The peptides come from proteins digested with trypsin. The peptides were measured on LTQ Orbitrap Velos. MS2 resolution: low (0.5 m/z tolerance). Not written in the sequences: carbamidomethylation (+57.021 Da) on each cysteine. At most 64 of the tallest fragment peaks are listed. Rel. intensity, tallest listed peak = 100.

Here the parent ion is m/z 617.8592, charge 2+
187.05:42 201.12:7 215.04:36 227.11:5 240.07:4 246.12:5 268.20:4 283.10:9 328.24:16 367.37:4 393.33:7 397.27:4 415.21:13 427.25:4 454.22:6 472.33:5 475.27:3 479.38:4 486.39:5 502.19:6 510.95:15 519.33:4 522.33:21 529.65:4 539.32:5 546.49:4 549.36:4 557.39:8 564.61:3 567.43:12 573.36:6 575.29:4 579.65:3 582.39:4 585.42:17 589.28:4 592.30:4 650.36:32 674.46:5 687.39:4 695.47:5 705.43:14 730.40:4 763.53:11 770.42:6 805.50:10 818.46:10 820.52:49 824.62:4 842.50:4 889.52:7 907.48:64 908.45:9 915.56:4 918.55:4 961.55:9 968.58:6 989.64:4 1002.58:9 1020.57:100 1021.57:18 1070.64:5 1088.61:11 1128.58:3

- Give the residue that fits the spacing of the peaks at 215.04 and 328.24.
  Measured gap 113.20 versus residue mass 113.08: a match to leucine or isoleucine (L/I).

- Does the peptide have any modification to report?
  No reportable modification.

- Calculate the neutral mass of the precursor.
  1233.704 Da = 2 × (m/z − 1.00728).

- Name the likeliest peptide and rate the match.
    TILSGLQEFVK | very strong

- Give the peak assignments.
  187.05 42 a2
201.12 7 ?
215.04 36 b2
227.11 5 ?
240.07 4 ?
246.12 5 y2
268.20 4 ?
283.10 9 ?
328.24 16 b3
367.37 4 ?
393.33 7 y3
397.27 4 b4-H2O
415.21 13 b4
427.25 4 ?
454.22 6 ?
472.33 5 b5
475.27 3 ?
479.38 4 ?
486.39 5 ?
502.19 6 ?
510.95 15 y9++
519.33 4 ?
522.33 21 y4
529.65 4 ?
539.32 5 ?
546.49 4 ?
549.36 4 ?
557.39 8 a6
564.61 3 ?
567.43 12 y10++ or b6-H2O
573.36 6 ?
575.29 4 ?
579.65 3 ?
582.39 4 ?
585.42 17 b6
589.28 4 ?
592.30 4 ?
650.36 32 y5
674.46 5 ?
687.39 4 ?
695.47 5 b7-H2O
705.43 14 ?
730.40 4 ?
763.53 11 y6
770.42 6 ?
805.50 10 ?
818.46 10 ?
820.52 49 y7
824.62 4 ?
842.50 4 b8
889.52 7 y8-H2O
907.48 64 y8
908.45 9 y8 13C
915.56 4 ?
918.55 4 ?
961.55 9 a9
968.58 6 ?
989.64 4 b9
1002.58 9 y9-H2O
1020.57 100 y9
1021.57 18 y9 13C
1070.64 5 b10-H2O
1088.61 11 b10
1128.58 3 ?

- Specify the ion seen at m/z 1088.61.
  m/z 1088.61 is identified as b10, representing the first 10 residues (TILSGLQEFV), charge 1+.

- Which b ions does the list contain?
  b2, b3, b4, b5, b6, b8, b9 and b10.

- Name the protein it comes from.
  Putative tRNA binding domain family protein (CGC21_24815, A0A504XQP7), residues 541 to 551; it is shared, with other genes numbering 3.

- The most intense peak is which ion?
  Assignment for m/z 1020.57: y9, i.e. the last 9 residues (LSGLQEFVK), charge 1+.